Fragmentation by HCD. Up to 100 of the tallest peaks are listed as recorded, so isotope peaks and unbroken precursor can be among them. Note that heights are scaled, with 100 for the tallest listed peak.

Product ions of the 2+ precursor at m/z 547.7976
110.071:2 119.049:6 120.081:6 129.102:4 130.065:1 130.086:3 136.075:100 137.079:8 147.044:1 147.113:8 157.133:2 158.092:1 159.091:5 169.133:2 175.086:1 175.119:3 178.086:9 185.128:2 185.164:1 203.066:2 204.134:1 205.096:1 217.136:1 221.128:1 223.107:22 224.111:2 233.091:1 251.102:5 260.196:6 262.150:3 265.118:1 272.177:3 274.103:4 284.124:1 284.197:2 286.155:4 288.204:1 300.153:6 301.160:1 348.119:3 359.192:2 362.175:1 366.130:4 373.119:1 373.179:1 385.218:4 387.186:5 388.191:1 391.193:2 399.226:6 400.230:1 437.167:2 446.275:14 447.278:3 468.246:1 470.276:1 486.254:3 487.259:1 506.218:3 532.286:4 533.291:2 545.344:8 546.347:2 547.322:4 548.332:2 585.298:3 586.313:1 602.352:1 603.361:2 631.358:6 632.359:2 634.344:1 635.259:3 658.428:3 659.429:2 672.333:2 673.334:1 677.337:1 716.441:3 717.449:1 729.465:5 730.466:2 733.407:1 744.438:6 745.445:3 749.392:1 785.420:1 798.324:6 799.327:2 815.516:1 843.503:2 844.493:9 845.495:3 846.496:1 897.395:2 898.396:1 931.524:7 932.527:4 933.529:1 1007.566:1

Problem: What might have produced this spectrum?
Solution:
1) YSDAIVWLK	99%

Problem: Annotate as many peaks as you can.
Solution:
129.102	y1-H2O
130.086	y1-NH3
136.075	imm(Y)
137.079	imm(Y) iso1
147.113	y1
157.133	AI-CO internal
159.091	imm(W)
185.128	AI internal
203.066	SD internal
223.107	a2
224.111	a2 iso1
233.091	b2-H2O
251.102	b2
260.196	y2
274.103	SDA internal
284.197	AIV internal
286.155	VW internal
300.153	DAI internal
348.119	b3-H2O
366.130	b3
387.186	SDAI internal
388.191	SDAI internal iso1
399.226	DAIV internal
400.230	DAIV internal iso1
437.167	b4
446.275	y3
447.278	y3 iso1
470.276	AIVW internal
545.344	y4
546.347	y4 iso1
658.428	y5
659.429	y5 iso1
729.465	y6
730.466	y6 iso1
844.493	y7
845.495	y7 iso1
846.496	y7 iso2
931.524	y8
932.527	y8 iso1
933.529	y8 iso2